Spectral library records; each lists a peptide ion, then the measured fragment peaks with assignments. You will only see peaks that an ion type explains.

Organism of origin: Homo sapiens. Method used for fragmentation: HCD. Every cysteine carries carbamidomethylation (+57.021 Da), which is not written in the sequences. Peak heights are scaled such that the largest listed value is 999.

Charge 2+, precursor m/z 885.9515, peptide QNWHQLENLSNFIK
130.086	131	y1-NH3
147.113	246	y1
159.091	137	imm(W)
243.109	248	b2
260.197	200	y2
407.264	127	y3
429.189	124	b3
549.222	155	b4-NH3
671.860	146	y11^2
673.814	145	b11-H2O^2
677.276	160	b5-NH3
747.845	160	b12-NH3^2
835.470	126	y7
876.945	471	prec-H2O^2
877.441	999	prec-NH3^2
964.512	188	y8
1077.594	250	y9
1188.626	143	y10-NH3
1205.655	278	y10
1342.707	183	y11
1347.609	120	b11-NH3
ID confidence: firm

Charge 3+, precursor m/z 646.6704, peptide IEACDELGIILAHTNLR
215.136	985	a2
243.131	999	b2
405.102	231	internal CDE
503.287	240	y4
640.344	431	y5
711.380	748	y6
824.464	640	y7
848.435	186	y15^2
848.939	249	y15^2 isotope
937.546	739	y8
1107.648	600	y10
1220.729	169	y11
ID confidence: firm